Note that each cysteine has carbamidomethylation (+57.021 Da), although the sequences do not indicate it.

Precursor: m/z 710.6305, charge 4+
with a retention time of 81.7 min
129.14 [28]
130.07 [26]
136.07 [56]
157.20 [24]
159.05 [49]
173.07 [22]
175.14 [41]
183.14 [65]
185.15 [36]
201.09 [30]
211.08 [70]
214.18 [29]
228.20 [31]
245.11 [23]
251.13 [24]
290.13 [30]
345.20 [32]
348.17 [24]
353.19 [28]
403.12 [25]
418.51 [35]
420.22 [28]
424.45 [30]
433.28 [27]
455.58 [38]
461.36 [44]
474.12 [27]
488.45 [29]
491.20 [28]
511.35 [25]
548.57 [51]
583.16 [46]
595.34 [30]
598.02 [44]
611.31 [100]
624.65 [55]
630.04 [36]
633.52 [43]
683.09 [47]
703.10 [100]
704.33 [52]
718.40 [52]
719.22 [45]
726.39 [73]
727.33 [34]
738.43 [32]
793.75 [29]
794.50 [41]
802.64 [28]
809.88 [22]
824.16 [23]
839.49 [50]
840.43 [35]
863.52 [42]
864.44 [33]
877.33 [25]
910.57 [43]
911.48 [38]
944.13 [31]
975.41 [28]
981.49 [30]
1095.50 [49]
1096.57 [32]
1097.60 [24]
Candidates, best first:
#1 LPLHPPAHWDTVAPLVNAAIDHEAVR (prob. 99%)
Modifications: none
Calculated mass: 2838.4929 Da
Precursor error: -0.0 ppm
Cleavages seen: 14 of 25
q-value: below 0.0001
Measured neutral mass: 2838.493 Da
Assigned peaks: 175.14 = y1, 345.20 = y3, 173.07 = y3^2, 611.31 = y5, 726.39 = y6, 839.49 = y7, 420.22 = y7^2, 910.57 = y8, 981.49 = y9, 491.20 = y9^2, 1095.50 = y10, 703.10 = y13^2, 738.43 = y14^2, 793.75 = y22^3, 877.33 = y24^3, 211.08 = b2, 461.36 = b4, 863.52 = b8, 633.52 = b11^2, 683.09 = b12^2, 718.40 = b13^2, 157.20 = y1-H2O, 183.14 = a2, 433.28 = a4, 598.02 = y17^3 or y11^2, 159.05 = imm. W, 727.33 = y6 iso1, 840.43 = y7 iso1, 1096.57 = y10 iso1

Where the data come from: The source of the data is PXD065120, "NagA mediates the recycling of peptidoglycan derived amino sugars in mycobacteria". Sample: Mycolicibacterium smegmatis. Sample details: material: whole cells; medium: Middlebrook 7H9; time: mid-exponential phase (OD600 0.8); genotype: nagA deletion mutant. The peptides come from proteins digested with trypsin. Instrument for these spectra: Orbitrap Fusion. The fragment scans are low resolution (about ±0.5 m/z).